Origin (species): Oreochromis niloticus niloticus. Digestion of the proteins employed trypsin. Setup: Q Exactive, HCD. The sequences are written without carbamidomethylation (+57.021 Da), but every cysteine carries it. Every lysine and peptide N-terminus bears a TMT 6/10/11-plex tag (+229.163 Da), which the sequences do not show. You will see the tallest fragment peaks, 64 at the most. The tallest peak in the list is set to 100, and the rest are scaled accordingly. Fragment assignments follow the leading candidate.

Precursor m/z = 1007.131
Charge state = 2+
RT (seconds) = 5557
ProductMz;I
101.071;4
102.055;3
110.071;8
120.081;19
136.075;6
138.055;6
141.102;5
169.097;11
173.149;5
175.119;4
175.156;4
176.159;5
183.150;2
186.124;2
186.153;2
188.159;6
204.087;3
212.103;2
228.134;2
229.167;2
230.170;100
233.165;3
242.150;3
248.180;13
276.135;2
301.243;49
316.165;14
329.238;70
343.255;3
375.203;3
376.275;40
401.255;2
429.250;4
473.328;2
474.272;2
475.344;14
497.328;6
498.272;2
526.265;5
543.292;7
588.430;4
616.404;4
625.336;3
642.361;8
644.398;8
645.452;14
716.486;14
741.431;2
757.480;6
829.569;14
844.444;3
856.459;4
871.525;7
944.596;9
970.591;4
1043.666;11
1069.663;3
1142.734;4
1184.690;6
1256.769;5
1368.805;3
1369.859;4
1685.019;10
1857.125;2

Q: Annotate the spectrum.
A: 376.275 (y1), 475.344 (y2), 588.430 (y3), 645.452 (y4), 716.486 (y5), 829.569 (y6), 944.596 (y7), 1043.666 (y8), 1142.734 (y9), 1256.769 (y10), 1369.859 (y11), 1685.019 (y14), 329.238 (b1), 497.328 (b3), 644.398 (b4), 757.480 (b5), 871.525 (b6), 970.591 (b7), 1069.663 (b8), 1184.690 (b9), 1368.805 (b11), 301.243 (a1), 616.404 (a4), 141.102 (PA-CO internal), 169.097 (PA internal), 228.134 (LN internal), 242.150 (IAG internal), 316.165 (PAF internal), 375.203 (FLN internal), 429.250 (PAFL internal), 474.272 (FLNV internal), 543.292 (PAFLN internal), 642.361 (PAFLNV internal), 120.081 (immonium F), 230.170 (tag ion)

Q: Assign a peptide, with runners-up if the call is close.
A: VPAFLNVVDIAGLVK [99%]

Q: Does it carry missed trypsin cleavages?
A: No site was missed.